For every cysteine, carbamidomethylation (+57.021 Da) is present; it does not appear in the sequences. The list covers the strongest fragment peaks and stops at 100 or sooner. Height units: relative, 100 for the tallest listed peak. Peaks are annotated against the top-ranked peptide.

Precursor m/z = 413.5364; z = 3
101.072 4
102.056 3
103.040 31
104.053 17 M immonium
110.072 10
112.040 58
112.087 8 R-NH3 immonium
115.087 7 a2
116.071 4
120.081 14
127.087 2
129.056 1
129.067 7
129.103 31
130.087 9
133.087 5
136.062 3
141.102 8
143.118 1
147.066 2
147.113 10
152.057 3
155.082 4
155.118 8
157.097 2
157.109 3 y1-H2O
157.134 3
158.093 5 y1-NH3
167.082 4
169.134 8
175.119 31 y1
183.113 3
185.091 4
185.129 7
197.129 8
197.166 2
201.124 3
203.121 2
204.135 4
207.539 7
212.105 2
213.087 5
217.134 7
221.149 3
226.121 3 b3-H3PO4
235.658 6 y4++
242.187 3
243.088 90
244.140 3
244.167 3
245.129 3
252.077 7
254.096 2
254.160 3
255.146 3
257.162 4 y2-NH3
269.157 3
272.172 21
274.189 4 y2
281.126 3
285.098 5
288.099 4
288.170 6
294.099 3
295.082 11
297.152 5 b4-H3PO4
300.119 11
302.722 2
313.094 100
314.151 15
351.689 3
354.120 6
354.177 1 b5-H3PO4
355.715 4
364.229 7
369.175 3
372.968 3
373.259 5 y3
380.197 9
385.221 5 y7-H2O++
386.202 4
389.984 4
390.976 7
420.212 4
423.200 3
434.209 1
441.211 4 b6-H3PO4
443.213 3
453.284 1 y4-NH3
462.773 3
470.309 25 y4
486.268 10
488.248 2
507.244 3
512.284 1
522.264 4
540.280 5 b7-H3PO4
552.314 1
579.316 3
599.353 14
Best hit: AAT[Phospho]AGSVMPVVR
Probability correct: 0.75
Next best: AATAGS[Phospho]VMPVVR, probability 0.25
The fragments leave the site open.
Observed mass: 1237.587 Da

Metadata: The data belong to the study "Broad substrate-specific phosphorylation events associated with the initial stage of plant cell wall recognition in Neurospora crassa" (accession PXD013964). Species sampled: Neurospora crassa. Conditions of this sample: strain: FGSC 2489; genotype: wild type; medium: Vogel's salts, pre-grown on 2% sucrose; treatment: D-glucose; dose: 2 mM; time: 2 minute; extract: IMAC phosphopeptide enrichment. Run on Q Exactive.